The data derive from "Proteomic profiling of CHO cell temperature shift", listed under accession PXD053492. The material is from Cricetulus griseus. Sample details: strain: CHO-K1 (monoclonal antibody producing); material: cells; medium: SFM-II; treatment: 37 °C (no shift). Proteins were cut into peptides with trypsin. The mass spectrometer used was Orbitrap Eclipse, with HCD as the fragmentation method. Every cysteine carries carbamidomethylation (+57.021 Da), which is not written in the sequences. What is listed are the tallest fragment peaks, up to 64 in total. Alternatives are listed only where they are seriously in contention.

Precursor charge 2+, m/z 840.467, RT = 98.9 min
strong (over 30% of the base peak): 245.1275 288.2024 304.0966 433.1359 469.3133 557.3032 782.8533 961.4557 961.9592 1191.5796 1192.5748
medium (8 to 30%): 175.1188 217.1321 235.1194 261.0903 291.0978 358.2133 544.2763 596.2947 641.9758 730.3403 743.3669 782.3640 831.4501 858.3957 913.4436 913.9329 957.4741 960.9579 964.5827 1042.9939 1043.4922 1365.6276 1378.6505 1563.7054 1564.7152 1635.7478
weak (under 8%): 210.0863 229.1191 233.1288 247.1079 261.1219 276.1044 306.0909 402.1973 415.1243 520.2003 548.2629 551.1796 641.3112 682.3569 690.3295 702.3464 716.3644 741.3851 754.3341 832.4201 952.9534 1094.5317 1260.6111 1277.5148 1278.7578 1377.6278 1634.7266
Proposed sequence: KGTDTNVFITILTTR
P(correct): 60%
Other contenders: -
Measured neutral mass: 1678.919 Da
Interpreted peaks: 175.12 y1 | 831.45 precursor-18^2 | 964.58 y8 | 1278.76 y11 | 402.20 b4 | 716.36 b7
Likely interfering peptide: DGMEYPFIGEGEPHVDGEPGDLR/3 at m/z 839.37, with 288.20 y2 | 304.10 b3 | 433.14 b4 | 557.30 y5 | 743.37 y7 | 858.40 y8 | 1191.58 y11 | 1563.71 y15